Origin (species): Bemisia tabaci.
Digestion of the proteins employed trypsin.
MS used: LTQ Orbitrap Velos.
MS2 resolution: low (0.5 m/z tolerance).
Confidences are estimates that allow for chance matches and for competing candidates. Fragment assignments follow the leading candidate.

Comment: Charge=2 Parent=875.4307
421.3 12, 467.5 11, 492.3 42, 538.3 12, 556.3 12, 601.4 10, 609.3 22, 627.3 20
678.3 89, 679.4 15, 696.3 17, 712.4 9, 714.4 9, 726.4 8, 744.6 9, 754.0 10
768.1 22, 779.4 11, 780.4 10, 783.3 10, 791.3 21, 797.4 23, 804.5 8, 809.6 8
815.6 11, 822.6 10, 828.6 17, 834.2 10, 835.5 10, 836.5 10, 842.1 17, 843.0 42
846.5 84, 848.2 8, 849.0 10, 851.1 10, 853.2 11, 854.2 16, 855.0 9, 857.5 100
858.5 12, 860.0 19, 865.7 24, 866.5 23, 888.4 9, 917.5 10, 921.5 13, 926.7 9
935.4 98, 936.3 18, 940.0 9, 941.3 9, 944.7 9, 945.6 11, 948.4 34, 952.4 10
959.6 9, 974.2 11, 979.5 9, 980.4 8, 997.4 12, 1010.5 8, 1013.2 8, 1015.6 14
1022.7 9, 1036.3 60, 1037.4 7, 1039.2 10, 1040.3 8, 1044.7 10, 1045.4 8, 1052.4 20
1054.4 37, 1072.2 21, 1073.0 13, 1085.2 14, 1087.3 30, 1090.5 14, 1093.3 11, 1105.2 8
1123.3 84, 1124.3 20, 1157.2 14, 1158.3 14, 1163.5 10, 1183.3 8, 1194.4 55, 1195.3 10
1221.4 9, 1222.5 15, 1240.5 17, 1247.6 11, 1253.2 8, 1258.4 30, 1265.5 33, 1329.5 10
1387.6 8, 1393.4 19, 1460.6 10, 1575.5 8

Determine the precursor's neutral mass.
1748.847 Da, obtained as 2 × (m/z − 1.00728).

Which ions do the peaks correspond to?
- y4, 492.3
- y5 +W, 678.3
- y6 +L, 791.3
- y8 +GS, 935.4
- y9 +T, 1036.3
- y10 +S, 1123.3
- y11 +A, 1194.4
- y12 +A, 1265.5
- y13 +Q, 1393.4
- y14^2+ +I, 754.0
- y15^2+ +T, 804.5
- b6, 556.3
- b7 +A, 627.3
- b8 +S, 714.4
- b13, 1258.4
- b14 +A, 1329.5
- b15 +M, 1460.6
- b16 +D, 1575.5
- y10-H2O, 1105.2
- b6-H2O, 538.3
- b7-H2O, 609.3
- b10-H2O, 854.2
- b11-H2O, 941.3
- b12-H2O, 1054.4
- b13-H2O, 1240.5
- y5 iso1, 679.4
- y8 iso1, 936.3
- y9 iso1, 1037.4
- y10 iso1, 1124.3
- y11 iso1, 1195.3

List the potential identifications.
AATIQAASTGSLWAMDR - firm, 99%